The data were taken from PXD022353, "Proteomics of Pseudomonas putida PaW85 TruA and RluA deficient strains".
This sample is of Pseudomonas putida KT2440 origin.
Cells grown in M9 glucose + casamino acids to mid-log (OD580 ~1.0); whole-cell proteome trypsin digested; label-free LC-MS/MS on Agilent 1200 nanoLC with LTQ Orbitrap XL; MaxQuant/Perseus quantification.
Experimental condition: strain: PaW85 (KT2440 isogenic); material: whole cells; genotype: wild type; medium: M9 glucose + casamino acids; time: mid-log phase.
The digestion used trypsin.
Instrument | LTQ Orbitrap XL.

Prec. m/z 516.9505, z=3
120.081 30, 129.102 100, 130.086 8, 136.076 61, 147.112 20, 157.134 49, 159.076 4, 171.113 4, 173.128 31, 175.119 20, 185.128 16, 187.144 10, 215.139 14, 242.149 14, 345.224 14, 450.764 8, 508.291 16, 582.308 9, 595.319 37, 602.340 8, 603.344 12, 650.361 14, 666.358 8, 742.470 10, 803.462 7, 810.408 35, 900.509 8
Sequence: ALGLVDGLGSASYVAR, probability 0.99
Modifications: none
Calculated mass: 1547.8308 Da
Mass error: -0.7 ppm
Share of listed intensity explained: 49%
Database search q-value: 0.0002
Neutral mass: 1547.830 Da
Order not fixed by the main ion series: A1-L2, L4-L8, G9-S10, V14-A15
Fragment ions:
120.081 30 [unknown], 129.102 100 [unknown], 130.086 8 [unknown], 136.076 61 [imm. Y], 147.112 20 [unknown], 157.134 49 [a2], 159.076 4 [int. SA], 171.113 4 [int. LG], 173.128 31 [unknown], 175.119 20 [y1], 185.128 16 [b2], 187.144 10 [unknown], 215.139 14 [unknown], 242.149 14 [b3], 345.224 14 [y3], 450.764 8 [unknown], 508.291 16 [y4], 582.308 9 [unknown], 595.319 37 [y5], 602.340 8 [unknown], 603.344 12 [unknown], 650.361 14 [unknown], 666.358 8 [y6], 742.470 10 [unknown], 803.462 7 [unknown], 810.408 35 [y8], 900.509 8 [unknown]